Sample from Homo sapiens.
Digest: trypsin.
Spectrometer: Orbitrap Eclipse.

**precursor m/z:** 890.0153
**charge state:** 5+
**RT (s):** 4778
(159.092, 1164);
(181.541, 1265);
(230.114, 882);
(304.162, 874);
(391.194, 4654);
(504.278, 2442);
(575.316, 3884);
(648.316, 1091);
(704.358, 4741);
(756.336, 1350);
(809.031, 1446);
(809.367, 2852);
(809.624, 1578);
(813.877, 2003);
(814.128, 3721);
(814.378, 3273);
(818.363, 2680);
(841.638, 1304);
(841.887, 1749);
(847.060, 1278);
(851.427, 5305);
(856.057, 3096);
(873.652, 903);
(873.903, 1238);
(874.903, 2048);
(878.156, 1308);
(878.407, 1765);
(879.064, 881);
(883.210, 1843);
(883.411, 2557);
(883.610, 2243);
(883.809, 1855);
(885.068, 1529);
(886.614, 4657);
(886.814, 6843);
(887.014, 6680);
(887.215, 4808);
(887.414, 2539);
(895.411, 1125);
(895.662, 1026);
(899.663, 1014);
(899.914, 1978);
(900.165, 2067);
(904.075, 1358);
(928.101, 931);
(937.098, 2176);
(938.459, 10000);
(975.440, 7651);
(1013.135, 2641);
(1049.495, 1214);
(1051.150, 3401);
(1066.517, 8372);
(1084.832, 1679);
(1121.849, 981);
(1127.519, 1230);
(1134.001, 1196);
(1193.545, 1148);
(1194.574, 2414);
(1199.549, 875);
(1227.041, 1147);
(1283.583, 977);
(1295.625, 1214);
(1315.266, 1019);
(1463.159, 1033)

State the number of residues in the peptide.
It has 39 residues.

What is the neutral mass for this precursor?
Neutral mass: 4445.040 Da; formula: (m/z − 1.00728) × 5.

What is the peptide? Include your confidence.
(-17.03)-QTGRPEMVVGWYHSHPGFGC(+57.02)WLSGVDINTQQSFEALSER
Confidence: 99%
Other candidates: none found

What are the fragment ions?
* 159.09 = imm. W
* 230.11 = int(TQ)
* 304.16 = y2
* 391.19 = y3
* 504.28 = y4
* 575.32 = y5
* 648.32 = y11++
* 704.36 = y6
* 756.34 = b20+++
* 818.36 = b21+++
* 851.43 = y7
* 856.06 = b22+++
* 874.90 = b15++
* 885.07 = b23+++
* 886.61 = p-NH3^5
* 886.81 = p-NH3^5 isotope
* 887.01 = p-NH3^5 2nd isotope
* 887.22 = p-NH3^5 3rd isotope
* 904.08 = b24+++
* 937.10 = b25+++
* 938.46 = y8
* 975.44 = b26+++
* 1013.14 = b27+++
* 1049.50 = y9-NH3
* 1051.15 = b28+++
* 1066.52 = y9
* 1084.83 = b29+++
* 1127.52 = b30+++
* 1134.00 = b20++
* 1194.57 = y10
* 1227.04 = b21++
* 1283.58 = b22++
* 1295.63 = y11

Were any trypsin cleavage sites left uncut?
Zero.

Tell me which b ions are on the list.
b15, b20, b21, b22, b23, b24, b25, b26, b27, b28, b29 and b30.

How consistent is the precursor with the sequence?
Against the calculated m/z of 890.0149, the error is +0.4 ppm.